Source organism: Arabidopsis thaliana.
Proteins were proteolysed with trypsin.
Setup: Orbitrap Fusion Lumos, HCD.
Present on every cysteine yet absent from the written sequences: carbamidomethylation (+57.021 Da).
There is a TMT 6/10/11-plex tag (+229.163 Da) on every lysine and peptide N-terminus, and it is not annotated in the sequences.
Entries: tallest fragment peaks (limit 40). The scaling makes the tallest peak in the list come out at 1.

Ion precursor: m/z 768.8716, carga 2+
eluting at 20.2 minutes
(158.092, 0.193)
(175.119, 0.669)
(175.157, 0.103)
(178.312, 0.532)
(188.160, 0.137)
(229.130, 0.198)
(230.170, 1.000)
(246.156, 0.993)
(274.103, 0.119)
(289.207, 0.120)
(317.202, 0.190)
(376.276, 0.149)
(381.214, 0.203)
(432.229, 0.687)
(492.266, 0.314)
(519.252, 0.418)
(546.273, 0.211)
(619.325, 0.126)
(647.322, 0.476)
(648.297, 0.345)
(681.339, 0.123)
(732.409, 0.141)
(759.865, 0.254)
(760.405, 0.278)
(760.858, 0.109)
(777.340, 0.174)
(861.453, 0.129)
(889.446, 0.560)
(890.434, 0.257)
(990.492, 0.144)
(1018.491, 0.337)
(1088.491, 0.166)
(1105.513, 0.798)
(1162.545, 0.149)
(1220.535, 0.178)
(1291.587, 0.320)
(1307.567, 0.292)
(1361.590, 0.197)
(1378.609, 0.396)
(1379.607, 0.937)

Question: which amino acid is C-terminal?
Arginine, symbol R.

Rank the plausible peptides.
SDNTLEESGEAR (0.99)

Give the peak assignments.
y1 (175.119), y2 (246.156), y5 (519.252), y6 (648.297), y7 (777.340), y11 (1220.535), b1 (317.202), b2 (432.229), b3 (546.273), b4 (647.322), b5 (760.405), b6 (889.446), b7 (1018.491), b8 (1105.513), b9 (1162.545), b10 (1291.587), y1-NH3 (158.092), y2-NH3 (229.130), b8-NH3 (1088.491), a1 (289.207), a4 (619.325), a5 (732.409), a6 (861.453), a7 (990.492), parent-H2O++ (759.865), internal ESG (274.103), intact tag (230.170)

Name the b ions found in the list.
b1, b2, b3, b4, b5, b6, b7, b8, b9 and b10.